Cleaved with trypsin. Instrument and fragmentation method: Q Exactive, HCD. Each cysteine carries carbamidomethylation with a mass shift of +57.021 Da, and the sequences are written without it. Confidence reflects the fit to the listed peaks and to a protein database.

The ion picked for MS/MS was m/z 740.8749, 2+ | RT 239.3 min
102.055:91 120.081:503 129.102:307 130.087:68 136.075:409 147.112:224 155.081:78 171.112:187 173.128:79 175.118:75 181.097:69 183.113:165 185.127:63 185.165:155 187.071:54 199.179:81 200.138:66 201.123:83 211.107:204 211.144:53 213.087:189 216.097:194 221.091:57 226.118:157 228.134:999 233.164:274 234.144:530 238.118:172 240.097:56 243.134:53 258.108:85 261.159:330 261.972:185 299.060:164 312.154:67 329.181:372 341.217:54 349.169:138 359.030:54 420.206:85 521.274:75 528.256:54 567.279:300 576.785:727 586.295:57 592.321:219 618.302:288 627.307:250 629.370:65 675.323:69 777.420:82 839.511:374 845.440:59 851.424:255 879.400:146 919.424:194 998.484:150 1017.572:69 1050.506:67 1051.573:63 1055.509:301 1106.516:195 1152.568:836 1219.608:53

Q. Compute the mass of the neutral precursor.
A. 1479.735 Da, i.e. (m/z − 1.00728) × 2.

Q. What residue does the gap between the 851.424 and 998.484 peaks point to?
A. The residue matching the gap of 147.060 is phenylalanine (F), residue mass 147.068.

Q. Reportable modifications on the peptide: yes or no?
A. No.

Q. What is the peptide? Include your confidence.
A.
* LNTPGFGNIFADSK (very strong)

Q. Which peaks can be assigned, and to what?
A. 147.11 is y1 +K | 234.14 is y2 +S | 349.17 is y3 +D | 420.21 is y4 +A | 567.28 is y5 +F | 851.42 is y8 +GNI | 998.48 is y9 +F | 1055.51 is y10 +G | 528.26 is y10^2+ | 1152.57 is y11 +P | 576.79 is y11^2+ | 627.31 is y12^2+ +T | 228.13 is b2 +LN | 329.18 is b3 +T | 129.10 is y1-H2O | 130.09 is y1-NH3 | 618.30 is y12-H2O^2+ | 675.32 is y13-H2O^2+ | 211.11 is b2-NH3 | 312.15 is b3-NH3 | 200.14 is a2 | 155.08 is internal PG | 187.07 is internal AD | 216.10 is internal NT | 233.16 is internal IF-CO | 261.16 is internal IF | 586.30 is internal PGFGNI | 120.08 is imm(F)

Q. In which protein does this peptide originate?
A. SH3 domain-containing protein (TRIADDRAFT_56499, B3RYB4, Trichoplax adhaerens), residues 95 to 108.